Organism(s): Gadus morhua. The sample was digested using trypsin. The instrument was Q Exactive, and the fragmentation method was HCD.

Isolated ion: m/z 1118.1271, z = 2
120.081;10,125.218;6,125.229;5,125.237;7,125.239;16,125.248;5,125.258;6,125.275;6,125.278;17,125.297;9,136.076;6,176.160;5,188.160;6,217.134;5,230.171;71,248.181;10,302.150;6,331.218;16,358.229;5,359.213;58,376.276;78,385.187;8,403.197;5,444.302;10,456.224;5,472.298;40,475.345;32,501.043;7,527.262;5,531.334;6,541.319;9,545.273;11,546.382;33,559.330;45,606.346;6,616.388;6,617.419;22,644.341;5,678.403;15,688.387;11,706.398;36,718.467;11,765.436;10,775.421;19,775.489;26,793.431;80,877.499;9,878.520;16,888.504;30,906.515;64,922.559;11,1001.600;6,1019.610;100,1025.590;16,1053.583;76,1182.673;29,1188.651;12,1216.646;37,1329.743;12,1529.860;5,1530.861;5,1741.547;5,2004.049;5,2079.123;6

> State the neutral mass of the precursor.
2234.240 Da; that is (m/z − 1.00728) times 2.

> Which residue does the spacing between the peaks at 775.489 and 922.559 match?
The step is 147.070; phenylalanine (F) has residue mass 147.068 and matches it.

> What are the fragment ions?
immonium F: 120.081
immonium Y: 136.076
whole tag: 230.171
int PFG: 302.150
a1: 331.218
b1: 359.213
y1: 376.276
int PFGT: 403.197
a2: 444.302
b2: 472.298
y2: 475.345
a3: 531.334
b3-H2O: 541.319
int PFGTAA: 545.273
y3: 546.382
b3: 559.330
y4: 617.419
a4: 678.403
b4-H2O: 688.387
b4: 706.398
y5: 718.467
y12(2+): 765.436
b5-H2O: 775.421
y6: 775.489
b5: 793.431
a6: 878.520
b6-H2O: 888.504
b6: 906.515
y7: 922.559
y8-H2O: 1001.600
y8: 1019.610
a7: 1025.590
b7: 1053.583
y9: 1182.673
a8: 1188.651
b8: 1216.646
y10: 1329.743
y12: 1529.860
y12 isotope: 1530.861

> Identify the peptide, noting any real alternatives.
[+229.1629]-ELSFSLFYPFGTAAVK[+229.1629]
Reliability: 99%
Other candidates: -

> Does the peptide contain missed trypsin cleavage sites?
No.

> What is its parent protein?
Lysosome-associated membrane glycoprotein 2-like luminal domain-containing protein (cd68, A0A8C5CIY5), residues 270 to 285.

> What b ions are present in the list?
b1, b2, b3, b4, b5, b6, b7 and b8.